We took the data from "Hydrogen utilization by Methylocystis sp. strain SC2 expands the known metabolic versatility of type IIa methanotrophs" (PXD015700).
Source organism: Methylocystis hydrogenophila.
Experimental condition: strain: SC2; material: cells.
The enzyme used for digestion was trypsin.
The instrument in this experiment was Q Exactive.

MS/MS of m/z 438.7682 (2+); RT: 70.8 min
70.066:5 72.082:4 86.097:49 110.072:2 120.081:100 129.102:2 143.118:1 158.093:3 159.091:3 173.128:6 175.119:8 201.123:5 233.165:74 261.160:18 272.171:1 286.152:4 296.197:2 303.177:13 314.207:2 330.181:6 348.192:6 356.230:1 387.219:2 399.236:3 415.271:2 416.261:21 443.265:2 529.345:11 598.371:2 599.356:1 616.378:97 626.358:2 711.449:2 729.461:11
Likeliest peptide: FLVTLGAR, confident, 99%
Modified residues: none; Elemental formula: C41H69N11O10; Monoisotopic mass: 875.5229 Da; Precursor mass error: -1.2 ppm; Intensity explained: 91%; Bonds covered: 5 of 7; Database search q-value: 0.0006; Stretches of unproven order: V3-T4, G6-A7
Peak labels: 72.082 (imm V) | 86.097 (imm L/I) | 120.081 (imm F) | 158.093 (y1-17) | 173.128 (internal VT-28) | 175.119 (y1) | 201.123 (internal VT) | 233.165 (a2) | 261.160 (b2) | 286.152 (y3-17) | 296.197 (internal LVT-18) | 303.177 (y3) | 314.207 (internal LVT) | 356.230 (y7-18^2) | 399.236 (y4-17) | 416.261 (y4) | 443.265 (b4-18) | 598.371 (y6-18) | 599.356 (y6-17) | 616.378 (y6) | 711.449 (y7-18) | 729.461 (y7)